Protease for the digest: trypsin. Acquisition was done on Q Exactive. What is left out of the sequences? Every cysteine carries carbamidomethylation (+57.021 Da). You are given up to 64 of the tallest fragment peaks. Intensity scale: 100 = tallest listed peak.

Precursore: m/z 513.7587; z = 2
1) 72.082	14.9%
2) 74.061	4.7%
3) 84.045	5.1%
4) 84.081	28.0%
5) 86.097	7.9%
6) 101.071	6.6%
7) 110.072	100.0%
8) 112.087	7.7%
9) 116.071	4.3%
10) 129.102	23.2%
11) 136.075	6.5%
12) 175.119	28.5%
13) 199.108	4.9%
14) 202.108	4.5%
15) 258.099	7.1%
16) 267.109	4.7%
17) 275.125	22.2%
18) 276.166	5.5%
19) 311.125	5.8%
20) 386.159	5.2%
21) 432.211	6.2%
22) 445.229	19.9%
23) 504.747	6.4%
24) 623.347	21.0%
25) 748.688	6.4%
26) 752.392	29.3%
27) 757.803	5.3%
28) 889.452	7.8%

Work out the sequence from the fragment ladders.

The 2+ precursor ion, m/z 513.7587, has neutral mass 1025.503 Da.

Starting from water plus a proton (19.018), the y series reads from the C-terminus:
y1 175.119: +156.101 = R
y2 276.166: +101.047 = T
y(n) 623.347: +347.181 = a gap of unknown composition
y(n) 752.392: +129.045 = E
y(n) 889.452: +137.060 = H
MH+ - last y ion: 137.06 = H

Putting the steps together: HHE[gap 347.181]TR. This is not a full sequence.

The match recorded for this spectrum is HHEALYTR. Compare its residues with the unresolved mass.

ALY accounts for the 347.181 gap (calc. 347.185).
The peptide's calculated mass is 1025.504 Da.

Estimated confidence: 99%
Peak labels: 74.061 (imm(T)), 84.045 (imm(E-H2O)), 86.097 (imm(L/I)), 110.072 (imm(H)), 112.087 (imm(R-NH3)), 136.075 (imm(Y)), 175.119 (y1), 267.109 (int HE), 275.125 (b2), 276.166 (y2), 386.159 (b3-H2O), 445.229 (y7++), 623.347 (y5), 752.392 (y6), 889.452 (y7)